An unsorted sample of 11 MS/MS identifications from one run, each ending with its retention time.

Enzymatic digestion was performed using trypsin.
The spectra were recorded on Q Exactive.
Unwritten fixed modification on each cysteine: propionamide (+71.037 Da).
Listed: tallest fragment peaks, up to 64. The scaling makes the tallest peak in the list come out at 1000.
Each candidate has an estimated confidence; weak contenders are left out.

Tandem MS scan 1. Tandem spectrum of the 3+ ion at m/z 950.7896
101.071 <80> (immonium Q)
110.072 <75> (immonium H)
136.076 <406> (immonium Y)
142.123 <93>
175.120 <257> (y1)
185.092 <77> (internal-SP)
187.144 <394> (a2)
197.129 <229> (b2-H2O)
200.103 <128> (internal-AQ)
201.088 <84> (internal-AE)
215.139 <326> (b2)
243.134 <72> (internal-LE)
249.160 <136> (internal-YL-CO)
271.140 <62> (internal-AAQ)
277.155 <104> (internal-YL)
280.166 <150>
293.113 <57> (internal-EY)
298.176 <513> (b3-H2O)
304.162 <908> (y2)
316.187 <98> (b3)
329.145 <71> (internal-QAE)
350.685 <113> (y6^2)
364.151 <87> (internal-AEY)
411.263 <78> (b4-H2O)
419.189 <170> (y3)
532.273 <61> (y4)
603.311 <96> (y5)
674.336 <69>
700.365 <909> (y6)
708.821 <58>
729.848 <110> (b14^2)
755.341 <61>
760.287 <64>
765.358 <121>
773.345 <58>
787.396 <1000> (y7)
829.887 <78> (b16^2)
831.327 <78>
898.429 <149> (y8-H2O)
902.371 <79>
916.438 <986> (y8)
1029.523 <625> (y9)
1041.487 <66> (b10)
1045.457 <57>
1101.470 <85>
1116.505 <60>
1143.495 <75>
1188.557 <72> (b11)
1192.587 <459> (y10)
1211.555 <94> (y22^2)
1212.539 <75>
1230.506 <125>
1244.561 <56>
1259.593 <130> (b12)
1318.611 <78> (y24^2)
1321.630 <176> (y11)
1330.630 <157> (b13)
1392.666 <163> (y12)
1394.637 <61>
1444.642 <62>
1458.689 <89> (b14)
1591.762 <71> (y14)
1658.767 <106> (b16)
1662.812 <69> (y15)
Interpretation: ITTLSDSGEHFAAQAEYLESPAIDER
Assignment confidence: 0.99
tR = 41.1 min

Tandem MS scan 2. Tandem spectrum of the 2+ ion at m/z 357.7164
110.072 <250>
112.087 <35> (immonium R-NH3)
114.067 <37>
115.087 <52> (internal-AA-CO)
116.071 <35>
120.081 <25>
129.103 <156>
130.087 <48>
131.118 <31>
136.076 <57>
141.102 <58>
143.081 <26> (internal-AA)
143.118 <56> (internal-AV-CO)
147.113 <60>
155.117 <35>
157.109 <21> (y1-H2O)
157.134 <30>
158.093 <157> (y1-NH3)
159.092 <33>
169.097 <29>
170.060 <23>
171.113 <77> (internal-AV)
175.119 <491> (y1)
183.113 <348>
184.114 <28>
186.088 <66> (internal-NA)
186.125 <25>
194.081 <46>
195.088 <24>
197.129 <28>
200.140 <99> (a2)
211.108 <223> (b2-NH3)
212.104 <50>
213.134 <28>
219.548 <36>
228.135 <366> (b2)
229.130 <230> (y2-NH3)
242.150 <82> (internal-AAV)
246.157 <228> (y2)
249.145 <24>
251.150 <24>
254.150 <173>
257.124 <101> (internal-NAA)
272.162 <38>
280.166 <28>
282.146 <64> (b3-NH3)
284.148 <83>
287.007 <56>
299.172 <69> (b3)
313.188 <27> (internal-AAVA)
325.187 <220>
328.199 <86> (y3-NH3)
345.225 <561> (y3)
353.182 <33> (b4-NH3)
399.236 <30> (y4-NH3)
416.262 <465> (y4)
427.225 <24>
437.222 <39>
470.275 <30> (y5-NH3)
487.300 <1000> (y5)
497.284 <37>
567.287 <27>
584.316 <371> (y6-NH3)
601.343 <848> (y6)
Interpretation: LNAAVAR
Assignment confidence: 0.99
tR = 16.2 min

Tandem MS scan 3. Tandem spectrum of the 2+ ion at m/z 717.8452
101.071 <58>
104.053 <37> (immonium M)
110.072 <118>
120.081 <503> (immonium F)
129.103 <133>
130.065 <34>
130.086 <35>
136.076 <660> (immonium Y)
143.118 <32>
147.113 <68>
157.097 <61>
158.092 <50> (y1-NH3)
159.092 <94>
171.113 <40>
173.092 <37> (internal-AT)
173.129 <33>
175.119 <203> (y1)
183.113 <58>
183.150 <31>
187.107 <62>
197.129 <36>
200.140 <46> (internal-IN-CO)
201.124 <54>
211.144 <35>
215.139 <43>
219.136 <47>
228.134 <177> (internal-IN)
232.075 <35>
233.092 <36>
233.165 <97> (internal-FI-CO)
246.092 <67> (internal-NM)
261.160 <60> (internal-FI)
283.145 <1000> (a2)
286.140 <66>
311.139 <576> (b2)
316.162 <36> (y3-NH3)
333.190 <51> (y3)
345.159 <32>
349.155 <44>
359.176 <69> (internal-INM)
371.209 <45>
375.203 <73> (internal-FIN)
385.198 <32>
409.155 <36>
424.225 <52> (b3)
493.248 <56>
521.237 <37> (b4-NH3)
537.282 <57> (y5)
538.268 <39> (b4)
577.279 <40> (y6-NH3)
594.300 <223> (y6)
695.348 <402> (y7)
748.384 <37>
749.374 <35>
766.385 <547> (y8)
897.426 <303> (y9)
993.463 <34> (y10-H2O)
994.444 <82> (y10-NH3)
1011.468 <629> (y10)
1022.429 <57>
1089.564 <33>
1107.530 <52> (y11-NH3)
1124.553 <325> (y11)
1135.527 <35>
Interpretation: YFINMATGGFGTR
Assignment confidence: 0.99
tR = 42.3 min

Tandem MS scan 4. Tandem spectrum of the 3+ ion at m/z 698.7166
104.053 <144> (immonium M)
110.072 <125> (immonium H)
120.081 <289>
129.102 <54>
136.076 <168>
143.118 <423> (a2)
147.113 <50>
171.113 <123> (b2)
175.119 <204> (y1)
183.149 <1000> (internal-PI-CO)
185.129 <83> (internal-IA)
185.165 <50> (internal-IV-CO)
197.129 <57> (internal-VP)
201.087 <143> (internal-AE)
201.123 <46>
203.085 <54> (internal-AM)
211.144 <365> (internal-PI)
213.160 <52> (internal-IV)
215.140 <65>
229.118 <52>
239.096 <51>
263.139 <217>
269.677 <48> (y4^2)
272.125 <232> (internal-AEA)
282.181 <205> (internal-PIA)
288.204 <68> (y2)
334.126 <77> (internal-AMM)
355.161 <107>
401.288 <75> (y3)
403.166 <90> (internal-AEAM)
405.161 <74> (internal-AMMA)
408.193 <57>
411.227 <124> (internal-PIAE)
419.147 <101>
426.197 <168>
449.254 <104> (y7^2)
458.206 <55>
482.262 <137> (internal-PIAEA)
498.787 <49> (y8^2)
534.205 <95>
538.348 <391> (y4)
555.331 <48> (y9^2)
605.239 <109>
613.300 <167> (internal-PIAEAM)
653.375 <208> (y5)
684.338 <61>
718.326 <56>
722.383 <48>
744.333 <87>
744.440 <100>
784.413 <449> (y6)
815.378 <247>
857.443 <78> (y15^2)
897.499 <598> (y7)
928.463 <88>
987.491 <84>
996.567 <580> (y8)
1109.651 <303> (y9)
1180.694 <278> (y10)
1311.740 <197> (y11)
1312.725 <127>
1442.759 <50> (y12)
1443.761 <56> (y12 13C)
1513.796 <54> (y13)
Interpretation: AVPIAEAMMAIVLMDHLLR
Assignment confidence: 0.99
tR = 57.2 min

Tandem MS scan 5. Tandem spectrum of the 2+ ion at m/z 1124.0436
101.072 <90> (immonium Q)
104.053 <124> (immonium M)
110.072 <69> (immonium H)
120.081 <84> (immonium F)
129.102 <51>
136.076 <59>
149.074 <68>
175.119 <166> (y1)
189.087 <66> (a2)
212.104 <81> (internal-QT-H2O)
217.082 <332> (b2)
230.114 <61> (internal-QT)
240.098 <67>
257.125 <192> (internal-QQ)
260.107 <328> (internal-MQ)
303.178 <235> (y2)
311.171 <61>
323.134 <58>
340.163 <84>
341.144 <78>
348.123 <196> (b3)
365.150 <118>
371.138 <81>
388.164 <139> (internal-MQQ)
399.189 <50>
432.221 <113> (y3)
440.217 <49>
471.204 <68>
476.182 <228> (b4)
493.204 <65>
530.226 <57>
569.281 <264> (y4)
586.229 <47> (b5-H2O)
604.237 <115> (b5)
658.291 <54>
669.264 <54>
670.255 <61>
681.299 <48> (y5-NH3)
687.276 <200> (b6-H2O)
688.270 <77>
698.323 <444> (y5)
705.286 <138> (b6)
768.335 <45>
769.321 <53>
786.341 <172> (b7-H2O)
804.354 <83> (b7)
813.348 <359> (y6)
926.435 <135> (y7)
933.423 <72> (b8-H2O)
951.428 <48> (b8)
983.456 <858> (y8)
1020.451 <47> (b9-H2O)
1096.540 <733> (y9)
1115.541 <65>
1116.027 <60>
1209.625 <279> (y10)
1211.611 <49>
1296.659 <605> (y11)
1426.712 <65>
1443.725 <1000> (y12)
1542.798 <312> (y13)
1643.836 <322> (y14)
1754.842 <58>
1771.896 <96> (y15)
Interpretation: SEMQQTVFSILGIDEHEQR
Assignment confidence: 0.99
tR = 52.0 min

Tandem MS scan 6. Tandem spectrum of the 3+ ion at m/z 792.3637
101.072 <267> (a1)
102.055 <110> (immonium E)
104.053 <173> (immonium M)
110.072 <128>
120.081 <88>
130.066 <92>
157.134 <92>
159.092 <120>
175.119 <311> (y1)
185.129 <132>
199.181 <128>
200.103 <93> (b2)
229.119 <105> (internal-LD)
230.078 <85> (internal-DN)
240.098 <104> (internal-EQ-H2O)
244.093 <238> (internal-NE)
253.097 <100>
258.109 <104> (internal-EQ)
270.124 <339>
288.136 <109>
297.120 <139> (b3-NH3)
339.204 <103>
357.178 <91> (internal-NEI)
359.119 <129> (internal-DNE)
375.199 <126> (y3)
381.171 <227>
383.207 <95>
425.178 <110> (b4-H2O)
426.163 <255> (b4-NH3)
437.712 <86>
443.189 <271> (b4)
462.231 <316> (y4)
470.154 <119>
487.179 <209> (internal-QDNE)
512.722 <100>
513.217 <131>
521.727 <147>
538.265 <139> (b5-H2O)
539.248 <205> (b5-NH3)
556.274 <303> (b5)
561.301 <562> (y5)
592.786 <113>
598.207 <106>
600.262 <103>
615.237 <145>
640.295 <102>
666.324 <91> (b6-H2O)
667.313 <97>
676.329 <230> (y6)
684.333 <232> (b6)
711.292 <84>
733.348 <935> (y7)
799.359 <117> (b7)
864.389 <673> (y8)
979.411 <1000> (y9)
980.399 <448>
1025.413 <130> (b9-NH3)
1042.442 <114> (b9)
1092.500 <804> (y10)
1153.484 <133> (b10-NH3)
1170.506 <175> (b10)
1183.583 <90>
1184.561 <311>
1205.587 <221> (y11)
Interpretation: QANEIQDNEQILDMGDVSAER
Assignment confidence: 0.99
tR = 38.6 min

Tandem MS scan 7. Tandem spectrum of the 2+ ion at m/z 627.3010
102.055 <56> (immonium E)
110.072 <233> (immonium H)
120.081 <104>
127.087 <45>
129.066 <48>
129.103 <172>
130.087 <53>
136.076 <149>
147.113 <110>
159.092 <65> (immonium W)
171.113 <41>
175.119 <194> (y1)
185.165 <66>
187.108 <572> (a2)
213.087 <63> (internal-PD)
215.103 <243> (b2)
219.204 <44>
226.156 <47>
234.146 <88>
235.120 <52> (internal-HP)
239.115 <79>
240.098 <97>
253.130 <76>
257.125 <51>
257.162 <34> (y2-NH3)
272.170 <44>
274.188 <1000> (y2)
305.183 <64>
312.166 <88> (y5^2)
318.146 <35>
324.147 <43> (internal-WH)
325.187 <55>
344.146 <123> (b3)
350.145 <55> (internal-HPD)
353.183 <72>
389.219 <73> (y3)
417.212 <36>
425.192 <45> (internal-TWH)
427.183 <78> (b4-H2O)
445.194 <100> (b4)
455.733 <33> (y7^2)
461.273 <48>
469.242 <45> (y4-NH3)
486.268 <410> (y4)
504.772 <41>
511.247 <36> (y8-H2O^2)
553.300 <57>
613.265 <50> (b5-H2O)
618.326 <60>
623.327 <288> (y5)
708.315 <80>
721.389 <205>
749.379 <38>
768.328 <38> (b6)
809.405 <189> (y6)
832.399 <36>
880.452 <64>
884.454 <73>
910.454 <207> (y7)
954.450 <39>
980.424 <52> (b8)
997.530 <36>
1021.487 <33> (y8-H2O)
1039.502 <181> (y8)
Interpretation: DVETWHPDVR
Assignment confidence: 0.99
tR = 26.4 min

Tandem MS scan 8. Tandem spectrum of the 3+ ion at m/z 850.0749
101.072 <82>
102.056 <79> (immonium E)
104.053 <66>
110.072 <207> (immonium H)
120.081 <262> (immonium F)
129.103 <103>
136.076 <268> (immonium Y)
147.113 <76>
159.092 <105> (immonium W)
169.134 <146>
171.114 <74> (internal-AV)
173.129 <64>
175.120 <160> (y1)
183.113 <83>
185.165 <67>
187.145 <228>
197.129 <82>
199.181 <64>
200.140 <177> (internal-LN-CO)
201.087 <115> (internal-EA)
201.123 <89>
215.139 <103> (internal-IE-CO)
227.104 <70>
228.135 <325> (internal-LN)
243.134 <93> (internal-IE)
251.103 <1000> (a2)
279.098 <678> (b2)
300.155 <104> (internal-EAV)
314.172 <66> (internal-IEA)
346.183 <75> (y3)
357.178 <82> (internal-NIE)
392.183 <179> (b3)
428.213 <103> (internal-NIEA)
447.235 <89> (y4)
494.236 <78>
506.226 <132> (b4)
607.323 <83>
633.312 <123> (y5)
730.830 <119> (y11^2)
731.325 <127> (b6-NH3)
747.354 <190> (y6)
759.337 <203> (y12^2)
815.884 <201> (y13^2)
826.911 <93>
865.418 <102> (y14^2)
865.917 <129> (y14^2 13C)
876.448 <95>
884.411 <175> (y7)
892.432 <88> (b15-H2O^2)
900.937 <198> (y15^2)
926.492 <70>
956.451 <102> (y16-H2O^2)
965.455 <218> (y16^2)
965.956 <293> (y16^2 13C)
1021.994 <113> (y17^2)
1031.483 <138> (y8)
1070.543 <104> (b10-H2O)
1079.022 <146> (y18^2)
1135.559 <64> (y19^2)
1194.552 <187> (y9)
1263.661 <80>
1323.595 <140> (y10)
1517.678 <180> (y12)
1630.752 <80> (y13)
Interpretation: DYLNIEAVIGHEYFHNWTGNR
Assignment confidence: 0.99
tR = 53.0 min

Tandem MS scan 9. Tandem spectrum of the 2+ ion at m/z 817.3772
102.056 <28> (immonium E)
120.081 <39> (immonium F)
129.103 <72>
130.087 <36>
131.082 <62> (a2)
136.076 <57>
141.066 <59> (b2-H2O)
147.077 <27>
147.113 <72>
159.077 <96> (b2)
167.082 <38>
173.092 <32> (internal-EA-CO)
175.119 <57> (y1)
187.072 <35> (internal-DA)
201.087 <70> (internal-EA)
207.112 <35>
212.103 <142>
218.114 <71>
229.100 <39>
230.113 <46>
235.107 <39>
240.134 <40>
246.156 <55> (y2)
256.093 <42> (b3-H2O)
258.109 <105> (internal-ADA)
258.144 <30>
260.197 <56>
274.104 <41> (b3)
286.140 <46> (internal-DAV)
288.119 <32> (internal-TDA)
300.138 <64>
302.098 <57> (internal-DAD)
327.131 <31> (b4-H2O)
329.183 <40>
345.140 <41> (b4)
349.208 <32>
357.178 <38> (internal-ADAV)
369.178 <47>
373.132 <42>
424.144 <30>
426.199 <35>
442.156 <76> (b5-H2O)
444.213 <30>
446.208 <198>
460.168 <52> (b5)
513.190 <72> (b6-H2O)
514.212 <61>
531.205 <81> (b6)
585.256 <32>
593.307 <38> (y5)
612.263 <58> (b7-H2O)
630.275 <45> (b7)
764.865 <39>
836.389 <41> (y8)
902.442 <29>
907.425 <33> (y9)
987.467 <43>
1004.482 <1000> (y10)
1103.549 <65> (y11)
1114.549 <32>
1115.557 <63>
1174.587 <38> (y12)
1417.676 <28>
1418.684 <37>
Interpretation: GTDADAVPAGGEAFEAR
Assignment confidence: 0.99
tR = 27.1 min

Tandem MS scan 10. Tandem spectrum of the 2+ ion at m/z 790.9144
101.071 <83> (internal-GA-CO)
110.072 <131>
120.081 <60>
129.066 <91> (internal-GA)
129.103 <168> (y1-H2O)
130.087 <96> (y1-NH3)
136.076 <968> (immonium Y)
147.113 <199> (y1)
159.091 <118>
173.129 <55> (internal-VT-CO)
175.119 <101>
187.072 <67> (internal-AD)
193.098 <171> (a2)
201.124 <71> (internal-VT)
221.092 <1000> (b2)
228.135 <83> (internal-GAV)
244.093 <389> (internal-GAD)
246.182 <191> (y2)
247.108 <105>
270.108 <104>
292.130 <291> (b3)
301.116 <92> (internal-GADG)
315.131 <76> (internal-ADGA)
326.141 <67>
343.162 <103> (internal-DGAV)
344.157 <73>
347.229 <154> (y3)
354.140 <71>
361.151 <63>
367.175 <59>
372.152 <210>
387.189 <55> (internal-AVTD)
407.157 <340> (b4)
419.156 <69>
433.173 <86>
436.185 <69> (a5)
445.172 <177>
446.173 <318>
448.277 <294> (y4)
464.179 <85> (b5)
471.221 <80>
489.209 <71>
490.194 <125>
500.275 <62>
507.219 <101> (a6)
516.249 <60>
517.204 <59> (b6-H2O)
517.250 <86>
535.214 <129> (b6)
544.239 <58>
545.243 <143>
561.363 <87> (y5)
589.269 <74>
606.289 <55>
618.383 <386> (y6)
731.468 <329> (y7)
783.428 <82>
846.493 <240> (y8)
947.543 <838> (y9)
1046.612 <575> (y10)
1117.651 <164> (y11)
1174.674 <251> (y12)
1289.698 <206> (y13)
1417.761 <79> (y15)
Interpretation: YGADGAVTDIGLTTVK
Assignment confidence: 0.99
tR = 34.8 min

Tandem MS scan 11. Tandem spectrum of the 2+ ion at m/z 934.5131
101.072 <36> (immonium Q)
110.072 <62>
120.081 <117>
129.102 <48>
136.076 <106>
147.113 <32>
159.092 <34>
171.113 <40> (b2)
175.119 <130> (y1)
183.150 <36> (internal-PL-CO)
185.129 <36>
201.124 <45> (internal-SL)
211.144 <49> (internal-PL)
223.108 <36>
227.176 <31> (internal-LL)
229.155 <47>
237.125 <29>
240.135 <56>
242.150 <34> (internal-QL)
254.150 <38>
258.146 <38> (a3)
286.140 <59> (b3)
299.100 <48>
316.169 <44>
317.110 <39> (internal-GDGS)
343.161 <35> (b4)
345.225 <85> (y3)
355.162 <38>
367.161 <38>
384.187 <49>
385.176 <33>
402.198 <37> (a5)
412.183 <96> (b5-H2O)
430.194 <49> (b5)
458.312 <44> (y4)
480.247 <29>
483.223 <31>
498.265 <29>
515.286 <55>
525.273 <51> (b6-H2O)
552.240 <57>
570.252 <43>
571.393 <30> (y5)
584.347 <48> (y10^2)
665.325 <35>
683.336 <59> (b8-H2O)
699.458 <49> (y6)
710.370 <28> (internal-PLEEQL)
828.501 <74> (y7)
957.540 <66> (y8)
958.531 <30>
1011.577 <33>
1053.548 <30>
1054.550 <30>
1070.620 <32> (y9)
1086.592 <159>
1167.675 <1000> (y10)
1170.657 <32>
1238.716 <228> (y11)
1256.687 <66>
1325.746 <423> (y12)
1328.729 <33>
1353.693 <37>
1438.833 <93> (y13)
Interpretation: LGDGSLSAPLEEQLLGLR
Assignment confidence: 0.99
tR = 52.3 min